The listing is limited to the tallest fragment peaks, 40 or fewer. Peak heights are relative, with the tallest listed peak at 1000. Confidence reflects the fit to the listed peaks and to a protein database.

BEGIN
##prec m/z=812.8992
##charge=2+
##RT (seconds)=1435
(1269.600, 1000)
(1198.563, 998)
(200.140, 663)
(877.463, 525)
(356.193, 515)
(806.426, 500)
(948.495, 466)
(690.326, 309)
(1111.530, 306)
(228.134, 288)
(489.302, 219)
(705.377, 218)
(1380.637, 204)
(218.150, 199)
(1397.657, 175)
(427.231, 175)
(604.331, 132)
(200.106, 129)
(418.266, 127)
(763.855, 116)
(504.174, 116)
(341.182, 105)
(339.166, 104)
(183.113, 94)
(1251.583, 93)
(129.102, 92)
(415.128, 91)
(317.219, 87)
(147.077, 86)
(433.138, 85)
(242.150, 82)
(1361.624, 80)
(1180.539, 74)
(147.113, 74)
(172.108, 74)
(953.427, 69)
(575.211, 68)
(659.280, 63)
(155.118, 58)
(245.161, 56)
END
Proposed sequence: NLQASM[Dioxidation]AATTDATVAK (90%)
Modifications: dioxidation on M6
Molecular formula: C65H113N19O27S
Theoretical neutral mass: 1623.7774 Da
Matched intensity: 85%
Backbone bonds with an ion: 14 of 15
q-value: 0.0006
Precursor neutral mass: 1623.784 Da
Stretches of unproven order: N1-L2
Fragment annotation: 129.102 y1-H2O; 147.113 y1; 200.140 a2; 218.150 y2; 228.134 b2; 242.150 internal-LQ; 317.219 y3; 339.166 b3-NH3; 356.193 b3; 418.266 y4; 427.231 b4; 489.302 y5; 604.331 y6; 659.280 b6-H2O; 690.326 y14-H2O 2+; 705.377 y7; 806.426 y8; 877.463 y9; 948.495 y10; 1111.530 y11; 1198.563 y12; 1251.583 y13-H2O; 1269.600 y13; 1380.637 y14-NH3; 1397.657 y14

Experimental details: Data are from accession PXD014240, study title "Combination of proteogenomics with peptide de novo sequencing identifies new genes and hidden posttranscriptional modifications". Organism: Sordaria macrospora. Sample conditions: strain: R19027 (wild type); genotype: wild type; genome: PRJNA391581; material: mycelium; time: 7 days; medium: BMM liquid medium; method: trypsin digestion, pH 8. Enzymatic digestion was performed using trypsin.